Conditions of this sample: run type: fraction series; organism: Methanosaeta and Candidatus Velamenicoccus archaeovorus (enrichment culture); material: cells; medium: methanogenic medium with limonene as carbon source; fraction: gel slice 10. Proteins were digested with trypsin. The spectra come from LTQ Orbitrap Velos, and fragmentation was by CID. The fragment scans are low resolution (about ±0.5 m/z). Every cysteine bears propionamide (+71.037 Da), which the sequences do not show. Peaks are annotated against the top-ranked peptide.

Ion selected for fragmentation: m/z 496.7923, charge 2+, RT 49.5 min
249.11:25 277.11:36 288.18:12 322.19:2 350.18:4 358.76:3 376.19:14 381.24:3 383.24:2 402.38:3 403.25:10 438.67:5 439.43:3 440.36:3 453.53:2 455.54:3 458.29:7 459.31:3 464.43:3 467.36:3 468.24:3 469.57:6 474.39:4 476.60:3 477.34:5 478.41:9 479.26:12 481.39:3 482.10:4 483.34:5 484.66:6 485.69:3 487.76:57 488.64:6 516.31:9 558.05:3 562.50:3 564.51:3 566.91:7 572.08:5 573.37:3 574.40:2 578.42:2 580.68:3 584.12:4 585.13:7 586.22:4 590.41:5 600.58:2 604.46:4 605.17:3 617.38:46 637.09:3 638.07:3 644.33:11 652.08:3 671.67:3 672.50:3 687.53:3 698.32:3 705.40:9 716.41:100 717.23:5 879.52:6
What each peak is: y2 at 288.18 | y3 at 403.25 | y4 at 516.31 | y5 at 617.38 | y6 at 716.41 | y7 at 879.52 | b2 at 277.11 | b3 at 376.19 | b4 at 477.34 | b5 at 590.41 | b6 at 705.40 | a2 at 249.11 | precursor-H2O++ at 487.76 | y6 13C at 717.23
Peptide: LYVTLDIR (firm)
Modified residues: none
Calculated monoisotopic mass: 991.5702 Da
Mass error: -0.2 ppm
Matched intensity: 63%
Backbone bonds with an ion: 6 of 7
Precursor neutral mass: 991.570 Da
Stretches of unproven order: I7-R8